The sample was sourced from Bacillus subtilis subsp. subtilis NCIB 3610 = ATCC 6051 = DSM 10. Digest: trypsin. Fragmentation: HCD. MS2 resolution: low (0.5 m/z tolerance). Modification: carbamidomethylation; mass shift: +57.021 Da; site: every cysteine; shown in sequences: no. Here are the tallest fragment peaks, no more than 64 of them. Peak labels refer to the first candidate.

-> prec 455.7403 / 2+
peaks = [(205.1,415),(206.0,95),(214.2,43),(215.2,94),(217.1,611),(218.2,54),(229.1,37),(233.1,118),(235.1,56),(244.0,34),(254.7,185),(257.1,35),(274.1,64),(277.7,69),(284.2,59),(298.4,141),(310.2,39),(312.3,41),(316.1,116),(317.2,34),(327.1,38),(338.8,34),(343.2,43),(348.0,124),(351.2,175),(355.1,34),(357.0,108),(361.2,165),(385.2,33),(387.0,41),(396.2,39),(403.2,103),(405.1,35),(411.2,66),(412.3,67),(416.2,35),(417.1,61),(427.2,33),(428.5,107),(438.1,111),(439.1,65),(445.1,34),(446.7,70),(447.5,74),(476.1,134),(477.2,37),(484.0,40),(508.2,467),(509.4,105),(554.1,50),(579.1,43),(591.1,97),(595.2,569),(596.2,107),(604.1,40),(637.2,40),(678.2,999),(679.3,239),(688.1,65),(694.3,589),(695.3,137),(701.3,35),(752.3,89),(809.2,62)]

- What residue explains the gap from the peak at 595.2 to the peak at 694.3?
  The residue matching the gap of 99.1 is valine (V), residue mass 99.1.

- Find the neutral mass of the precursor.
  A neutral mass of 909.466 Da follows from (m/z − 1.00728) × 2.

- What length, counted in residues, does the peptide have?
  It contains 8 residues.

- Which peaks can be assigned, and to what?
  217.1: b2, 254.7: y4 2+, 257.1: y2-NH3, 274.1: y2, 298.4: y5 2+, 316.1: b3, 348.0: y6 2+, 385.2: b4-H2O, 403.2: b4, 411.2: y3, 508.2: y4, 595.2: y5, 596.2: y5 iso1, 637.2: b6, 694.3: y6, 695.3: y6 iso1

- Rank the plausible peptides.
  {"SEVSPHVR": "99%"}

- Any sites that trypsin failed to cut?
  Count: 0.

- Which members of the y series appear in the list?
  y2, y3, y4, y5 and y6.

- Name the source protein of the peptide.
  Probable polyketide biosynthesis zinc-dependent hydrolase PksB (pksB, O34769), residues 169 to 176.